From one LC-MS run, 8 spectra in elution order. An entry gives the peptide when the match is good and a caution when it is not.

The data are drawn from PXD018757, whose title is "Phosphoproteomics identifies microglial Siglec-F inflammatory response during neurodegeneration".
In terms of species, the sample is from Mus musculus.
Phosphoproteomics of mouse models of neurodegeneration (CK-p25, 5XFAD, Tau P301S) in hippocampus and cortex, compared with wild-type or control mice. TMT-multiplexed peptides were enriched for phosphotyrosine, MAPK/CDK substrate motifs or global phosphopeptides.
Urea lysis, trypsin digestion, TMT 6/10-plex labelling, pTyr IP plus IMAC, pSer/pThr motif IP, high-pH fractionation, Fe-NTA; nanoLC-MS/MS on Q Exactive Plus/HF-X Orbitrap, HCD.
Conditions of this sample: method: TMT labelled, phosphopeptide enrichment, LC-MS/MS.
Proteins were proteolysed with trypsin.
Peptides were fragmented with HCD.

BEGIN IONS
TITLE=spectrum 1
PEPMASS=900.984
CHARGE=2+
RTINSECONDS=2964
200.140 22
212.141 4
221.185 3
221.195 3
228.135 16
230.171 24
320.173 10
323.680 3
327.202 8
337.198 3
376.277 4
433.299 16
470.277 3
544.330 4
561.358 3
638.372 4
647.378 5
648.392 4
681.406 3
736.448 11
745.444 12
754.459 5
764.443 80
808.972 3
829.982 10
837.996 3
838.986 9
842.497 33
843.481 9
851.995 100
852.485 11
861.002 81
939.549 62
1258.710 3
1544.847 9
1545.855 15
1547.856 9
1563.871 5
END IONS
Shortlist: {"[Acetyl]-AGPRPVVLS[Phospho]GPSGAGK[TMT6plex]": "90%"}
Chemical formula: C73[13C]4H131N21[15N]O25P
Theoretical neutral mass: 1799.9498 Da
Source protein: Guanylate kinase (Guk1, Q64520)
Order not shown by the fragments: A1-G10, G13-A14
Interpreted peaks: 230.171 -> tag ion, 376.277 -> y1, 433.299 -> y2, 544.330 -> y4-NH3, 561.358 -> y4, 648.392 -> y5, 745.444 -> y6, 851.995 -> prec-H3PO4^2+

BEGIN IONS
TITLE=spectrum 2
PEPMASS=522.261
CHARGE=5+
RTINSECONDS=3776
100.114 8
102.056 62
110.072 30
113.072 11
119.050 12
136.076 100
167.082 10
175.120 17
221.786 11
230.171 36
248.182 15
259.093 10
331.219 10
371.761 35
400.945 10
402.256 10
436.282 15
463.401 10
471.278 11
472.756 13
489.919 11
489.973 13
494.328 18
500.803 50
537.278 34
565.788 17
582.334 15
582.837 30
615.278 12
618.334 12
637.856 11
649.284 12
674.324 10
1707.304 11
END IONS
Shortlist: {"[TMT6plex]-TASETRS[Phospho]EGSEYEEIPK[TMT6plex]R": "70%", "[TMT6plex]-TASET[Phospho]RSEGSEYEEIPK[TMT6plex]R": "15%", "[TMT6plex]-TAS[Phospho]ETRSEGSEYEEIPK[TMT6plex]R": "10%"}
The site of the modification is ambiguous.
Source protein: Protein PRRC2A (Prrc2a, Q7TSC1)
Interpreted peaks for the first candidate: 102.056 -> Imm-E, 136.076 -> Imm-Y, 175.120 -> y1, 230.171 -> tag ion, 259.093 -> internal EE, 331.219 -> b1, 371.761 -> y4^2+, 402.256 -> b2, 436.282 -> y5^2+, 471.278 -> b3-H2O, 472.756 -> b7-H3PO4^2+, 500.803 -> y6^2+, 537.278 -> b8-H3PO4^2+, 565.788 -> b9-H3PO4^2+, 582.334 -> y7^2+, 618.334 -> b4, 637.856 -> y8-H2O^2+, 649.284 -> b10-H2O^2+

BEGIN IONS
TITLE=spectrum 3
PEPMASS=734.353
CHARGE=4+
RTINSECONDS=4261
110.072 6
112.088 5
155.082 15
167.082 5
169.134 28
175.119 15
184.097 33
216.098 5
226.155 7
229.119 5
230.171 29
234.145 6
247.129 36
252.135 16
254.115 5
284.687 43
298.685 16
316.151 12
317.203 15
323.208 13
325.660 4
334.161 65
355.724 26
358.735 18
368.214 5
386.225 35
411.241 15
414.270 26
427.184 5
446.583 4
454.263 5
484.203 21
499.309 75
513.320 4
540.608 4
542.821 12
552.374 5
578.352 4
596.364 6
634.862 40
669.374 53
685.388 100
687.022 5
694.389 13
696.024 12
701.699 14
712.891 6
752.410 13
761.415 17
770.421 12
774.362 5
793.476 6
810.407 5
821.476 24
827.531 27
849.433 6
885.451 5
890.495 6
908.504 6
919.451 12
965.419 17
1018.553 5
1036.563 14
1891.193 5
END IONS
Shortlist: {"[TMT6plex]-SS[Phospho]PPATDPGPVPSS[Phospho]PSQEPPTK[TMT6plex]R": "85%"}
Chemical formula: C115[13C]8H200N30[15N]2O46P2
Theoretical neutral mass: 2933.3979 Da
Source protein: UBX domain-containing protein 1 (Ubxn1, Q922Y1)
Order not shown by the fragments: P3-D7, P8-V11, P12-S14, P15-S16, Q17-E18, P19-K22
Interpreted peaks: 112.088 -> Imm-R-NH3, 175.119 -> y1, 230.171 -> tag ion, 252.135 -> internal PGP, 317.203 -> b1, 386.225 -> b2-H3PO4, 414.270 -> y5^2+, 484.203 -> b2, 540.608 -> y12^3+, 542.821 -> y7^2+, 634.862 -> y9^2+, 669.374 -> y10-H3PO4^2+, 712.891 -> y11-H3PO4^2+, 752.410 -> b6-H3PO4, 761.415 -> y12-H3PO4^2+, 810.407 -> y12^2+, 827.531 -> y5, 965.419 -> b7

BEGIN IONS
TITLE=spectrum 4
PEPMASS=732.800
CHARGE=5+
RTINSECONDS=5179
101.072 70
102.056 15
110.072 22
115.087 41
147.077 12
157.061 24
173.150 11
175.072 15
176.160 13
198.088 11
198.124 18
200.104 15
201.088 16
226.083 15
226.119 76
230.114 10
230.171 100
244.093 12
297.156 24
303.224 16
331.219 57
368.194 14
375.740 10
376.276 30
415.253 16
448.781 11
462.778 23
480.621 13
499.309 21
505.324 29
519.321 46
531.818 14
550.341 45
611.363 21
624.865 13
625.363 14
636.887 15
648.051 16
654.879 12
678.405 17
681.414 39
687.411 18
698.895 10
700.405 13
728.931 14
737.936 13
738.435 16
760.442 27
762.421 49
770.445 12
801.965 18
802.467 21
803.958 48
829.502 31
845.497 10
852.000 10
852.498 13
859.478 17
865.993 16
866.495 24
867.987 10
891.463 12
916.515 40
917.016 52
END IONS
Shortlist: {"[TMT6plex]-TPALS[Phospho]PQRPLTTQQPQSGTLK[TMT6plex]EPDSSK[TMT6plex]": "99%"}
Chemical formula: C147[13C]12H267N39[15N]3O53P
Theoretical neutral mass: 3658.9540 Da
Source protein: Synapsin-2 (Syn2, Q64332)
Order not shown by the fragments: P2-A3, L4-Q14, G18-T19, P23-D24
Interpreted peaks: 101.072 -> Imm-Q, 102.056 -> Imm-E, 230.171 -> tag ion, 303.224 -> a1, 331.219 -> b1, 376.276 -> y1, 499.309 -> b3, 531.818 -> b8-H3PO4^2+, 550.341 -> y3, 624.865 -> y7^2+, 625.363 -> y7^2+ isotope, 636.887 -> b10-H3PO4^2+, 681.414 -> y8^2+, 687.411 -> b11-H3PO4^2+, 737.936 -> b12-H3PO4^2+, 738.435 -> b12-H3PO4^2+ isotope, 760.442 -> y10^2+, 762.421 -> y5, 801.965 -> b13-H3PO4^2+, 802.467 -> b13-H3PO4^2+ isotope, 803.958 -> y11^2+, 859.478 -> y12-NH3^2+, 865.993 -> b14-H3PO4^2+, 866.495 -> b14-H3PO4^2+ isotope, 867.987 -> y12^2+, 891.463 -> y6, 916.515 -> y13^2+, 917.016 -> y13^2+ isotope

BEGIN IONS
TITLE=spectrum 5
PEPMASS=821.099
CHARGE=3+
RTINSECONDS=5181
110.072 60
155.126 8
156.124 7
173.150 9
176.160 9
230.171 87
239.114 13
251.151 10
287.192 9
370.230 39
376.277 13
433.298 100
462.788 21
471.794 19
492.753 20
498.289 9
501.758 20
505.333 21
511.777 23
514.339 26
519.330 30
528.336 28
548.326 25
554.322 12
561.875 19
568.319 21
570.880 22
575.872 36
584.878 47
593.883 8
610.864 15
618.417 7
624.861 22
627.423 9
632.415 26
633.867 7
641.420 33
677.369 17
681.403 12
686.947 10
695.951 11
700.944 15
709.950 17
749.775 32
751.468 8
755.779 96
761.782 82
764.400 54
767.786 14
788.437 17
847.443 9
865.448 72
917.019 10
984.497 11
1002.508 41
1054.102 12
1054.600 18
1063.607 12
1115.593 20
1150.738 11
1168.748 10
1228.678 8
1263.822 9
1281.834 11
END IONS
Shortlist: {"[TMT6plex]-GT[Phospho]QK[TMT6plex]S[Phospho]IIIHTSEDGK[TMT6plex]": "98%"}
Chemical formula: C92[13C]12H178N23[15N]3O37P2
Theoretical neutral mass: 2460.2635 Da
Source protein: Cannabinoid receptor 1 (Cnr1, P47746)
Order not shown by the fragments: T2-I6
Interpreted peaks: 110.072 -> Imm-H, 230.171 -> tag ion, 239.114 -> internal HT, 251.151 -> internal IH, 287.192 -> b1, 370.230 -> b2-H3PO4, 376.277 -> y1, 433.298 -> y2, 492.753 -> y7-H2O^2+, 498.289 -> b3-H3PO4, 501.758 -> y7^2+, 511.777 -> b5-H3PO4^2+, 548.326 -> y3, 568.319 -> b6-H3PO4^2+, 624.861 -> b7-H3PO4^2+, 677.369 -> y4, 681.403 -> b8-H3PO4^2+, 764.400 -> y5, 788.437 -> prec-H3PO4^3+, 847.443 -> y6-H2O, 865.448 -> y6, 984.497 -> y7-H2O, 1002.508 -> y7, 1115.593 -> y8, 1228.678 -> y9

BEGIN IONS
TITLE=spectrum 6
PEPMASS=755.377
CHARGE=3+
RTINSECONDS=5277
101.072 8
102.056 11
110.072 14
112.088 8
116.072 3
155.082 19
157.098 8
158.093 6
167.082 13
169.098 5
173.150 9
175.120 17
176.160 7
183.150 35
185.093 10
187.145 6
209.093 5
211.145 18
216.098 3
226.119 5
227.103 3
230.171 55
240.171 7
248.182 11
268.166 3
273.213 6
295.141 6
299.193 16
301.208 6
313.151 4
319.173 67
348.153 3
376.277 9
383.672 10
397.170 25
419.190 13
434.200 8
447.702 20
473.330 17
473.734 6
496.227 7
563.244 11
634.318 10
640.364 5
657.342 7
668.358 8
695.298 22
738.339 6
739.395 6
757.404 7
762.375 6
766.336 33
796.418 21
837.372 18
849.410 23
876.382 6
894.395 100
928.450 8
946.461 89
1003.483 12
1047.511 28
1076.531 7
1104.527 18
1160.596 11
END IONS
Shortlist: {"[TMT6plex]-S[Phospho]PSGGAAGPLLTPSQSLDGSR": "99%"}
Chemical formula: C89[13C]4H156N26[15N]O36P
Theoretical neutral mass: 2263.1048 Da
Source protein: BTB/POZ domain-containing protein KCTD12 (Kctd12, Q6WVG3)
Order not shown by the fragments: P2-G5, P9-L10, S16-L17, G19-S20
Interpreted peaks: 101.072 -> Imm-Q, 112.088 -> Imm-R-NH3, 155.082 -> internal GP, 157.098 -> internal PS-CO, 158.093 -> y1-NH3, 167.082 -> internal PS-H2O, 175.120 -> y1, 183.150 -> internal PL-CO, 185.093 -> internal PS, 209.093 -> y4-NH3^2+, 211.145 -> internal PL, 216.098 -> internal SQ, 226.119 -> internal AGP, 230.171 -> tag ion, 268.166 -> internal GPL, 295.141 -> internal PSQ-H2O, 313.151 -> internal PSQ, 319.173 -> y3, 397.170 -> b1, 434.200 -> y4, 473.734 -> y9^2+, 563.244 -> b3-H2O, 634.318 -> y6, 668.358 -> b6-H3PO4, 695.298 -> b5, 738.339 -> a6, 739.395 -> b7-H3PO4, 762.375 -> y7, 766.336 -> b6, 796.418 -> b8-H3PO4, 837.372 -> b7, 849.410 -> y8, 876.382 -> b8-H2O, 894.395 -> b8, 928.450 -> y9-H2O, 946.461 -> y9, 1047.511 -> y10, 1076.531 -> a10, 1104.527 -> b10, 1160.596 -> y11

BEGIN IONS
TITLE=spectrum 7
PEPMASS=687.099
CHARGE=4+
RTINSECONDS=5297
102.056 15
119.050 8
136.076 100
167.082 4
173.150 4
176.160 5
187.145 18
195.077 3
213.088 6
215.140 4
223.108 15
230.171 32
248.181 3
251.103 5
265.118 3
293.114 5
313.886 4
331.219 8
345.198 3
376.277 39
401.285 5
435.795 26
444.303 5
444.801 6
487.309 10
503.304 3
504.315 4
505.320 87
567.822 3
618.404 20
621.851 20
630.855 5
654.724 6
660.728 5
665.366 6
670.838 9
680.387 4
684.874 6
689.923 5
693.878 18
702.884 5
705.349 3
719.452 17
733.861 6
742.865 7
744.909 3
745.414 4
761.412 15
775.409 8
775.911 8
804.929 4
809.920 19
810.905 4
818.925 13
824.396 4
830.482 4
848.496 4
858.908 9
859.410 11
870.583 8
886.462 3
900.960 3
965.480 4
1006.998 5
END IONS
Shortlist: {"[TMT6plex]-TIK[TMT6plex]S[Phospho]PC[Carbamidomethyl]DSGYSYETIEK[TMT6plex]": "98%"}
Chemical formula: C109[13C]12H193N23[15N]3O41PS
Theoretical neutral mass: 2744.3589 Da
Source protein: Microtubule-associated protein 1B (Map1b, P14873)
Order not shown by the fragments: S4-D7, S8-G9, S11-Y12
Interpreted peaks: 102.056 -> Imm-E, 136.076 -> Imm-Y, 187.145 -> internal TI-CO, 215.140 -> internal TI, 223.108 -> internal YS-CO, 230.171 -> tag ion, 251.103 -> internal YS, 265.118 -> internal YE-CO, 293.114 -> internal YE, 331.219 -> b1, 376.277 -> y1, 401.285 -> b3^2+, 435.795 -> b4-H3PO4^2+, 444.303 -> b2, 487.309 -> y2-H2O, 505.320 -> y2, 618.404 -> y3, 621.851 -> b7-H3PO4^2+, 665.366 -> b8-H3PO4^2+, 670.838 -> b7^2+, 693.878 -> b9-H3PO4^2+, 705.349 -> b8-H2O^2+, 719.452 -> y4, 733.861 -> b9-H2O^2+, 742.865 -> b9^2+, 775.409 -> b10-H3PO4^2+, 775.911 -> b10-H3PO4^2+ isotope, 818.925 -> b11-H3PO4^2+, 824.396 -> b10^2+, 830.482 -> y5-H2O, 848.496 -> y5, 858.908 -> b11-H2O^2+, 859.410 -> b11-H2O^2+ isotope, 870.583 -> b4-H3PO4

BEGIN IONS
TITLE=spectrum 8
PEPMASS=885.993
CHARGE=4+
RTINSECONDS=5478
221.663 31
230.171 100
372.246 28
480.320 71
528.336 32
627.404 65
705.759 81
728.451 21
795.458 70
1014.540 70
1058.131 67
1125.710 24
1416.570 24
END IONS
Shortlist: {"[TMT6plex]-AAVGVTGNDITTPPNK[TMT6plex]EPPPS[Phospho]PEK[TMT6plex]K[TMT6plex]": "85%"}
Chemical formula: C143[13C]16H263N34[15N]4O49P
Theoretical neutral mass: 3539.9412 Da
Source protein: Microtubule-associated protein 4 (Map4, P27546)
Order not shown by the fragments: A1-A2, V3-G4, G7-D9, I10-S21, P22-K25
Interpreted peaks: 230.171 -> tag ion, 372.246 -> b2, 480.320 -> y4^2+, 528.336 -> b4, 627.404 -> b5, 728.451 -> b6, 795.458 -> internal PPNK[TMT6plex]E, 1014.540 -> b9, 1125.710 -> y6-H3PO4